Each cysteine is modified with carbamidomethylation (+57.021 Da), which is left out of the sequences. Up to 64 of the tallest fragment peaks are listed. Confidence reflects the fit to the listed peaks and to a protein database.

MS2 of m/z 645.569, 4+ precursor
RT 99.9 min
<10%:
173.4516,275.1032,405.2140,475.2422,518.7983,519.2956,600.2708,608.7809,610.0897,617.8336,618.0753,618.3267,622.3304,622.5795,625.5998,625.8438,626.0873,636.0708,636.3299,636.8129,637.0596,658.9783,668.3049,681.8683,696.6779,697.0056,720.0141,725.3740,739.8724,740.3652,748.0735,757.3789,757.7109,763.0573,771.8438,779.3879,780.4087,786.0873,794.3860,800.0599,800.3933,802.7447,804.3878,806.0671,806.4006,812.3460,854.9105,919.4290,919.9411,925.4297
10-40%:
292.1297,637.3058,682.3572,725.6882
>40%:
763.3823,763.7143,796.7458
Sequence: YQLSIHETEDPNDN[Deamidated]RYLLVMK
Confidence: fair
Also possible: YQLSIHETEDPN[Deamidated]DNRYLLVMK (speculative)
Protein match: Sodium/potassium-transporting ATPase subunit alpha-3 (Atp1a3, Q6PIC6)
Protein positions: 478-498
Protein's organism: Mus musculus
Precursor neutral mass: 2578.247 Da
Peak annotations under the best match:
y8^2+ 519.2956
y11^2+ 682.3572
y12^2+ 739.8724
y13^2+ 804.3878
y14^2+ 854.9105
y15^2+ 919.4290
y16^3+ 658.9783
y17^3+ 696.6779
y18^3+ 725.6882
y19^3+ 763.3823
y20^3+ 806.0671
b2 292.1297
b3 405.2140
b10^2+ 608.7809
b13^2+ 771.8438
b2-NH3 275.1032
b6-NH3 725.3740
b10-NH3^2+ 600.2708
y19^3+ isotope 763.7143
y20^3+ isotope 806.4006

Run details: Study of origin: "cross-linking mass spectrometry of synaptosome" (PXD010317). The origin of the sample is Mus musculus. Sample details: run type: fraction series; strain: C57BL/6; material: cerebellum; extract: synaptosome fraction; treatment: DSSO cross-linking; fraction: SCX fraction 17. Enzyme used for proteolysis: trypsin. Peptides were fragmented with CID and the spectra were recorded on LTQ Orbitrap Elite.